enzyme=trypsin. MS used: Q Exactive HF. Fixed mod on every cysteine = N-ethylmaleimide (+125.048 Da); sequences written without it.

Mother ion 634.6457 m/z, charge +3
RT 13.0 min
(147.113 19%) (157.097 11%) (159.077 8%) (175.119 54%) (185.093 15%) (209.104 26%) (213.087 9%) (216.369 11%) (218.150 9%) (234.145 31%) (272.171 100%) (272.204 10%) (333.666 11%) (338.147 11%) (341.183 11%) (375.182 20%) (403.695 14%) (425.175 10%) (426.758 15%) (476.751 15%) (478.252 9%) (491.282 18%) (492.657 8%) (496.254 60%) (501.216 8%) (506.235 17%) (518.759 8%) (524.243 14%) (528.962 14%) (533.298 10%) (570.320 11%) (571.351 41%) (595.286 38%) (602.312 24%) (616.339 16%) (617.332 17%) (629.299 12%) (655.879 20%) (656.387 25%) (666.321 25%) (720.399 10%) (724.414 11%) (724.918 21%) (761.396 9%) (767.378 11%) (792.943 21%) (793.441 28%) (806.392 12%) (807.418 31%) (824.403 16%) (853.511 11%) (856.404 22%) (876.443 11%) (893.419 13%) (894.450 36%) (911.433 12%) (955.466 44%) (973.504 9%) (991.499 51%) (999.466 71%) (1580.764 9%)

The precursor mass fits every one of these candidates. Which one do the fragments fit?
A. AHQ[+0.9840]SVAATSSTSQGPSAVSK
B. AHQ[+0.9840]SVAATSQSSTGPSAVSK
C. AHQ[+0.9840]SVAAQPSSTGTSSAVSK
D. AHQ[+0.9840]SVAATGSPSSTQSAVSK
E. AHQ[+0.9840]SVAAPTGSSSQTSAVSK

D = AHQ[+0.9840]SVAATGSPSSTQSAVSK.

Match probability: 0.99
Fragment assignments: y10^2 496.254; y10 991.499; b6 595.286; y9 894.450; y2 234.145; y8 807.418; b2 209.104; b7 666.321; y6-17 602.312; b8-18^2 375.182; y1 147.113; y5 491.282; b5-18 506.235; b9 824.403; int(SP) 185.093; b5 524.243; b9-18^2 403.695; b10-18 893.419; b9-18 806.392; b10 911.433; b8 767.378; b3 338.147; b7^2 333.666; int(SP-28) 157.097; y9-18 876.443; y7 720.399; b4 425.175; y10-18 973.504; int(TG) 159.077